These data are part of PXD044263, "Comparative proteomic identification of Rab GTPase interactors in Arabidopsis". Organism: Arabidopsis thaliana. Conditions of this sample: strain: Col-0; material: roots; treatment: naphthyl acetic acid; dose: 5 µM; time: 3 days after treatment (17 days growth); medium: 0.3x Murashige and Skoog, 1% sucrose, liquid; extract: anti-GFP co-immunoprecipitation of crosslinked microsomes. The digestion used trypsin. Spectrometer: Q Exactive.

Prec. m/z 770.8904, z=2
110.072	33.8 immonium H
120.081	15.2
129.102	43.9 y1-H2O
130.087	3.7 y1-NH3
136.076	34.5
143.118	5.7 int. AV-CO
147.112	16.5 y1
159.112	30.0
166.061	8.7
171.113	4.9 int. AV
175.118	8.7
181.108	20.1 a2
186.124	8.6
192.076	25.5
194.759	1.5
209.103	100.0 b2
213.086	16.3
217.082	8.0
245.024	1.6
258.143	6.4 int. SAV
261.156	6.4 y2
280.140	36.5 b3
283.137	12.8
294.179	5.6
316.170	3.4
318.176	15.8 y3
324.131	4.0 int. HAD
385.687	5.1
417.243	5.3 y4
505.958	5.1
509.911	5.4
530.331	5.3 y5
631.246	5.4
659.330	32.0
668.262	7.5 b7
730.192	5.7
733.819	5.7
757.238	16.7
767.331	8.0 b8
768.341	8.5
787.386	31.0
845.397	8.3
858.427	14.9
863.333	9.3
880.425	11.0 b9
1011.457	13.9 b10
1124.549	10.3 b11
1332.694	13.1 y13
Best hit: AHADDSAVIMLVGNK
Certainty: 99%
Close rivals: -
Formula: C65H109N19O22S; Calculated monoisotopic mass: 1539.7715 Da; Error: -3.4 ppm; Bonds covered: 10 of 14; Observed mass: 1539.766 Da